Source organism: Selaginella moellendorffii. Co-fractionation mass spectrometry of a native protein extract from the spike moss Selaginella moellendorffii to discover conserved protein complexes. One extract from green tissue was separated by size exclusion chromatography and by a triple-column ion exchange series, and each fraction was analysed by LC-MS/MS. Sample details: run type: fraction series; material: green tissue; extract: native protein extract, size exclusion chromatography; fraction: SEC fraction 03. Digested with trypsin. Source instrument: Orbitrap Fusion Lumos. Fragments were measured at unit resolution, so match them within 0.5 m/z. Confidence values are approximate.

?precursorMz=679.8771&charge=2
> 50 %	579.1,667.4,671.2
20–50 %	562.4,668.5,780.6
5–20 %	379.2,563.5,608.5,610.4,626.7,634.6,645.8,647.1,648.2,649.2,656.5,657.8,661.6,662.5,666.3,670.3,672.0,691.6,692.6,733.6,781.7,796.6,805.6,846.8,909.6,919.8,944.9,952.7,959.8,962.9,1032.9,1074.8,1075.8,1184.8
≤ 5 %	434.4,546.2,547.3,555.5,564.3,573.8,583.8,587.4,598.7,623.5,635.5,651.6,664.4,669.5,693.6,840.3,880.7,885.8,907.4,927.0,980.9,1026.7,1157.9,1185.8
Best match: TTPNVLVALAGM[+15.9949]R
How sure: 99%
Mods: oxidation on M12
Elemental formula: C58H103N17O18S
Theoretical neutral mass: 1357.7388 Da
Matched intensity: 37%
Backbone bonds with an ion: 8 of 12
Precursor neutral mass: 1357.740 Da
Marked peaks:
379.2	y3
563.5	y5
634.6	y6
733.6	y7
846.8	y8
579.1	y11++
796.6	b8
909.6	b9
980.9	b10
1184.8	b12
608.5	b6-H2O
952.7	a10
671.2	parent-H2O++
564.3	y5 M+1
635.5	y6 M+1
1185.8	b12 M+1